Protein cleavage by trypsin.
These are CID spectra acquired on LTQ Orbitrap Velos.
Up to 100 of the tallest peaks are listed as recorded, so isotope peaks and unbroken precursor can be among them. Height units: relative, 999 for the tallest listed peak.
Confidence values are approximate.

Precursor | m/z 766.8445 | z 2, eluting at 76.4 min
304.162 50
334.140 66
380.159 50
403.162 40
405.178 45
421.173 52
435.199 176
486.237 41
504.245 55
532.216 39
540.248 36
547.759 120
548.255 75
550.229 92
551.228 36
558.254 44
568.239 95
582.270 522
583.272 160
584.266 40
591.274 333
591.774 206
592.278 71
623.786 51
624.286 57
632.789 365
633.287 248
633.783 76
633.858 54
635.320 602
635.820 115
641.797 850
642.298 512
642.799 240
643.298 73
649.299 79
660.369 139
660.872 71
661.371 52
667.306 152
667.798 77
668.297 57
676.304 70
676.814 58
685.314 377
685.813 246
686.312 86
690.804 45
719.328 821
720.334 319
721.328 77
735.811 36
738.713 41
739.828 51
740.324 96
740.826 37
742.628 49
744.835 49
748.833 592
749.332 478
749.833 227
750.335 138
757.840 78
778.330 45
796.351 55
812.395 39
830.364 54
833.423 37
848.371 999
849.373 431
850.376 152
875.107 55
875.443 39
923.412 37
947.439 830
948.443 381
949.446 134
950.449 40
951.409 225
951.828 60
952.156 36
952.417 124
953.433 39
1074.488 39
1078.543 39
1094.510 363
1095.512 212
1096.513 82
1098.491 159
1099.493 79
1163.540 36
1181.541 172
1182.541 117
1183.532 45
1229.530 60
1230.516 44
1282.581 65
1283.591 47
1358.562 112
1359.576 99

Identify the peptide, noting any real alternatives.
YSTSFVEHFMER
Assignment confidence: very high
Also possible: -

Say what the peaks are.
848.371	y6
641.797	y10²⁺
947.439	y7
719.328	y5
582.270	y4
642.298	y10²⁺ isotope
849.373	y6 isotope
948.443	y7 isotope
685.314	b6
632.789	y10-H2O²⁺
1094.510	y8
591.274	y9²⁺
720.334	y5 isotope
633.287	y10-H2O²⁺ isotope
642.799	y10²⁺ 2nd isotope
951.409	b8
1095.512	y8 isotope
591.774	y9²⁺ isotope
435.199	y3
1181.541	y9
583.272	y4 isotope
1098.491	b9
667.306	b6-H2O
850.376	y6 2nd isotope
949.446	y7 2nd isotope
952.417	b8 isotope
547.759	y8²⁺
1182.541	y9 isotope
1358.562	b11
1359.576	b11 isotope
568.239	b5-H2O
686.312	b6 isotope
1096.513	y8 2nd isotope
1099.493	b9 isotope
757.840	prec-H2O²⁺
633.783	y10-H2O²⁺ 2nd isotope
643.298	y10²⁺ 3rd isotope
592.278	y9²⁺ 2nd isotope
676.304	y11-H2O²⁺
334.140	b3-H2O
1282.581	y10
1229.530	b10
796.351	b7-H2O
830.364	y6-H2O
421.173	b4-H2O
304.162	y2
1283.591	y10 isotope
950.449	y7 3rd isotope
1163.540	y9-H2O

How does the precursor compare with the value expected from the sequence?
The calculated value is m/z 766.8456, and the resulting error is -1.4 ppm.

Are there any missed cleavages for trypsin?
Count: 0.

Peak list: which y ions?
y2, y3, y4, y5, y6, y7, y8, y9 and y10.

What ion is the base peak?
That peak, m/z 848.371, is y6: the last 6 residues (EHFMER), charge 1+.